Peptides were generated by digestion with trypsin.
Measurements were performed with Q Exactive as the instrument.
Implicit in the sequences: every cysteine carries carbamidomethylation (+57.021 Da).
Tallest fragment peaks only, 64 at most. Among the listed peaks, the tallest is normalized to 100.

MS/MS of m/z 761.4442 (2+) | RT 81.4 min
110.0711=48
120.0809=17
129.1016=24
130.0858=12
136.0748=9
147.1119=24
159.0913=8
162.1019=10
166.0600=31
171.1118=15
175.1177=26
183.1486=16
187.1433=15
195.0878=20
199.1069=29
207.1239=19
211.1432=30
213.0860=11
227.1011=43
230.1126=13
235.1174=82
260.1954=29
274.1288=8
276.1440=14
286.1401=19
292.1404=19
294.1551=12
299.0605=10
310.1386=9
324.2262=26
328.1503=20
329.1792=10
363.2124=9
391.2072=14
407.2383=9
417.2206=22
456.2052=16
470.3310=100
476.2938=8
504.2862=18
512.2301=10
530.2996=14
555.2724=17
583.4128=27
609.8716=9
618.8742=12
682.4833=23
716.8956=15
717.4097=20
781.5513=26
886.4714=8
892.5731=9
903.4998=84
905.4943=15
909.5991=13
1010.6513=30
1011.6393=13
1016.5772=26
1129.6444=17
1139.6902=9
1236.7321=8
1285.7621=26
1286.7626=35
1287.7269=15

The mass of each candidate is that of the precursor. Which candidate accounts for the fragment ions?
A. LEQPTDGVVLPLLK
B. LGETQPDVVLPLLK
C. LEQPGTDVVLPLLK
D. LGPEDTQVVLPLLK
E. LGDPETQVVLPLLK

Chosen: E (LGDPETQVVLPLLK). The b and y ion matches total 6 for A, 7 for B, 6 for C, 10 for D and 14 for E.

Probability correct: 0.99
Labelled peaks: {"129.1016": "y1-H2O", "130.0858": "y1-NH3", "147.1119": "y1", "171.1118": "b2", "260.1954": "y2", "286.1401": "b3", "310.1386": "int(PET-H2O)", "324.2262": "int(LPL)", "328.1503": "int(PET)", "329.1792": "int(TQV)", "456.2052": "int(PETQ)", "470.3310": "y4", "512.2301": "b5", "555.2724": "int(PETQV)", "583.4128": "y5", "609.8716": "y11-H2O^2", "618.8742": "y11^2", "682.4833": "y6", "781.5513": "y7", "892.5731": "y8-NH3", "909.5991": "y8", "1010.6513": "y9", "1139.6902": "y10", "1236.7321": "y11"}